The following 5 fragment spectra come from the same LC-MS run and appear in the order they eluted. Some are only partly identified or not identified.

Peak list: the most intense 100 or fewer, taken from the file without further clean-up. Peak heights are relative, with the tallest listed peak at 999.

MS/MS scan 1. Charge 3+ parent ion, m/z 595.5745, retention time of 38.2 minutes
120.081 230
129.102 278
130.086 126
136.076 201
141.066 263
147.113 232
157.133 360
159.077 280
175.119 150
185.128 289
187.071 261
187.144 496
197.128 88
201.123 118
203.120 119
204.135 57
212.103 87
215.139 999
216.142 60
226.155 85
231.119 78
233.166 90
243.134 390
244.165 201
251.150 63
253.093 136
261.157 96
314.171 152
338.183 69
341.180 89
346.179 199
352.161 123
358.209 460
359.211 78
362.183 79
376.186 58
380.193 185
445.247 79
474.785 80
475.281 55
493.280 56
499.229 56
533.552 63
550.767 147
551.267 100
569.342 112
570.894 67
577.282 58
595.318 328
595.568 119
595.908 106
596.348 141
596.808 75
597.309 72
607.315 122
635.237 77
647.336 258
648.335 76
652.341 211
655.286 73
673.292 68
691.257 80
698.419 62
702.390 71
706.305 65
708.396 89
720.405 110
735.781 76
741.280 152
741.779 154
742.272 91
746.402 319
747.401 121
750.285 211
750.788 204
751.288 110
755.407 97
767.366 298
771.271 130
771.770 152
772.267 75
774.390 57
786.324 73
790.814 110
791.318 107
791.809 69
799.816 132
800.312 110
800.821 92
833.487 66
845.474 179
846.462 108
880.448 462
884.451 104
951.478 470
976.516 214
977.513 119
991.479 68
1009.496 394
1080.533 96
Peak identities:
147.11	y1 +K
244.17	y2 +P
358.21	y3 +N
741.28	y6 +E[Cation:Ca]ES
635.24	y10++
750.29	y12++ +TE
799.82	y13++ +V
533.55	y13+++
187.07	b2 +GE
129.10	y1-H2O
130.09	y1-NH3
226.16	y2-H2O
341.18	y3-NH3
691.26	y11-NH3++
741.78	y12-NH3++
790.81	y13-H2O++
159.08	a2
595.57	precursor+++
120.08	immonium F
136.08	immonium Y
359.21	y3 isotope
750.79	y12++ isotope
751.29	y12++ 2nd isotope
791.32	y13-H2O++ isotope
800.31	y13++ isotope
800.82	y13++ 2nd isotope
Assignment: GEVTEMFSYEESNPK, carrying a calcium ion in place of two protons (+37.947 Da) at an undetermined site
Confidence: 0.90
Precursor neutral mass: 1783.702 Da

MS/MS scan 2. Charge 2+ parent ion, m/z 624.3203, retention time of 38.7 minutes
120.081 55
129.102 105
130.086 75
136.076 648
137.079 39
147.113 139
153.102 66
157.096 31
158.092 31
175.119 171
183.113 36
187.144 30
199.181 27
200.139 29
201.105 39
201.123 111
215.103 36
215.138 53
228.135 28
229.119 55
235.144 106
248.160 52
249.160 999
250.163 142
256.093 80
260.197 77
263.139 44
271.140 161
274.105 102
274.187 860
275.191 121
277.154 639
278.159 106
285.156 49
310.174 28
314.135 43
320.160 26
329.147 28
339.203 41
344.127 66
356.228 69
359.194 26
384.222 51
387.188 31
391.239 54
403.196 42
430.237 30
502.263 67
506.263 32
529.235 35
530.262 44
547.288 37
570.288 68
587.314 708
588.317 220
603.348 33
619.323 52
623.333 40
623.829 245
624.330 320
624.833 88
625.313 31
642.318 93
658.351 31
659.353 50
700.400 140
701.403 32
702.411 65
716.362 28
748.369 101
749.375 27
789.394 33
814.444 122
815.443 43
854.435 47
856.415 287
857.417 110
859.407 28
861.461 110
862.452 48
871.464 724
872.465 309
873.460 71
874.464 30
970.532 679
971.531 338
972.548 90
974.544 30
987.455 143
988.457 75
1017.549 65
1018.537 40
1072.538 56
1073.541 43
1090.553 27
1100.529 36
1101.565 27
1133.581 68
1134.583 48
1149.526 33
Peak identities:
147.11	y1 +K
248.16	y2 +T
619.32	y5 +EEI
310.17	y5++
748.37	y6 +E
861.46	y7 +L
974.54	y8 +L
274.11	b3 +GTD
387.19	b4 +L
129.10	y1-H2O
130.09	y1-NH3
1072.54	y9-NH3
256.09	b3-H2O
359.19	a4
749.38	y6 isotope
1073.54	y9-NH3 isotope
Assignment: GTDLLEEEITK
Confidence: 0.90
Modifications: none; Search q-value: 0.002; Precursor neutral mass: 1246.626 Da

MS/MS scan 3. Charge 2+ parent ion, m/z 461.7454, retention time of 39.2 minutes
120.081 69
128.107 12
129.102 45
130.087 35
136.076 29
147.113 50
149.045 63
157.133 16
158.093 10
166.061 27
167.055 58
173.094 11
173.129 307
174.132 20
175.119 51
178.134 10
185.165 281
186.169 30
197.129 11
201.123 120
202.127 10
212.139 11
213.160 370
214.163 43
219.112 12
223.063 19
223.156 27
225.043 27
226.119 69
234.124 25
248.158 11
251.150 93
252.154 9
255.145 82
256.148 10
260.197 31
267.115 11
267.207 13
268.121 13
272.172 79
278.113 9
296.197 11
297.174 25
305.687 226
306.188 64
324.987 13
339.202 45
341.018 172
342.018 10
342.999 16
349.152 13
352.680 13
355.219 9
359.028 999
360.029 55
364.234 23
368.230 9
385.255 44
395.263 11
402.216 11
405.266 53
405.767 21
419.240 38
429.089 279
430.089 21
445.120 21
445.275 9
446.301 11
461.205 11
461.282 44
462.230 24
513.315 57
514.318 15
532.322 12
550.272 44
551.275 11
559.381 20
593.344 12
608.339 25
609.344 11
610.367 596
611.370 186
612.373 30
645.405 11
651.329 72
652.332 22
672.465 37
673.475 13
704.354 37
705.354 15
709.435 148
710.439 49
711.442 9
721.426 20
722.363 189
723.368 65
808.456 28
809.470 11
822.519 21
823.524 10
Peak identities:
175.12	y1 +R
272.17	y2 +P
419.24	y3 +F
722.36	y6 +ATM
201.12	b2 +SL
158.09	y1-NH3
255.15	y2-NH3
402.22	y3-NH3
704.35	y6-H2O
352.68	y6-H2O++
173.13	a2
120.08	immonium F
174.13	a2 isotope
202.13	b2 isotope
256.15	y2-NH3 isotope
705.35	y6-H2O isotope
723.37	y6 isotope
Assignment: SLATMFPR
Confidence: 0.85
Alternatives: something else, 0.15
Modifications: none; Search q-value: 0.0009; Precursor neutral mass: 921.476 Da

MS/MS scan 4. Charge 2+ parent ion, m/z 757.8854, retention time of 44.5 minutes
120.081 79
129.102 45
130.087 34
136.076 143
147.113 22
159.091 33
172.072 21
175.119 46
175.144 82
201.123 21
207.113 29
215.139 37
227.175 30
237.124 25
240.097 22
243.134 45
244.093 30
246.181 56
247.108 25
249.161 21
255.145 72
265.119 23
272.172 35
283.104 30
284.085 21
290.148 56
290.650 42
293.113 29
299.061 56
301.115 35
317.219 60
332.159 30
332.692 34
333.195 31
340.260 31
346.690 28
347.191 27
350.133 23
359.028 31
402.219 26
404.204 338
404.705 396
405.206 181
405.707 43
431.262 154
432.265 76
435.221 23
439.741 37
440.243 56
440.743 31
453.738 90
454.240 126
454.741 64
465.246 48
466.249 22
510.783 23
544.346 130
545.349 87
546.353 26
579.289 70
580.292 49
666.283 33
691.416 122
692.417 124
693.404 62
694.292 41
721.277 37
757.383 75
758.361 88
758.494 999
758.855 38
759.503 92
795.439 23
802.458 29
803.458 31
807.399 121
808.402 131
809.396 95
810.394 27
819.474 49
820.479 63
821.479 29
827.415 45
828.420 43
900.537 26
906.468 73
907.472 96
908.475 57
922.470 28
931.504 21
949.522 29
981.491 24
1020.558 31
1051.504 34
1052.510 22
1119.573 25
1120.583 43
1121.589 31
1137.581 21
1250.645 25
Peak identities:
147.11	y1 +K
246.18	y2 +V
981.49	y8
1137.58	y10 +GV
265.12	b2 +YT
435.22	b4 +LG
129.10	y1-H2O
130.09	y1-NH3
1119.57	y10-H2O
247.11	b2-H2O
237.12	a2
136.08	immonium Y
Assignment: YTLGVTYLDENVK
Confidence: 0.90
Modifications: none; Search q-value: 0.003; Precursor neutral mass: 1513.756 Da

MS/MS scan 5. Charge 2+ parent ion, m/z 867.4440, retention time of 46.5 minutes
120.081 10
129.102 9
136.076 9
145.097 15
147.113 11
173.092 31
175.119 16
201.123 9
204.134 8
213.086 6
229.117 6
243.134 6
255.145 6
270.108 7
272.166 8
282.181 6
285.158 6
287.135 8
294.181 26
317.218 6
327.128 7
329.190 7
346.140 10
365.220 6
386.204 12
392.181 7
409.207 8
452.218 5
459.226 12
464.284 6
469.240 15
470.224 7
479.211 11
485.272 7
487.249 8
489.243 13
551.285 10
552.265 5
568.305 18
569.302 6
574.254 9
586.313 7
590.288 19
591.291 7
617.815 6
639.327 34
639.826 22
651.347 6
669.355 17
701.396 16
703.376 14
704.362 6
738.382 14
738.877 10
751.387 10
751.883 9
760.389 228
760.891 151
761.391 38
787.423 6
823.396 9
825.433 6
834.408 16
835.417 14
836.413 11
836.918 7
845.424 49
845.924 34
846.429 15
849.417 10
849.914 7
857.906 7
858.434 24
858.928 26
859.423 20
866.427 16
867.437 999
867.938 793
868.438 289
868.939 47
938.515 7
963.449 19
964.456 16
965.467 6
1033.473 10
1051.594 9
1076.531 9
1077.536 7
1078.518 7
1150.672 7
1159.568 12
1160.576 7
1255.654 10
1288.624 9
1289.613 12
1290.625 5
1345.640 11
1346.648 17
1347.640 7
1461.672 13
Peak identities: none
Assignment: not identified
Precursor neutral mass: 1732.873 Da

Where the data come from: Sample species: Homo sapiens. The sample: strain: HBMEC (human brain microvascular endothelial cells). The proteins underwent trypsin digestion. How were the spectra acquired? On Q Exactive HF, using HCD.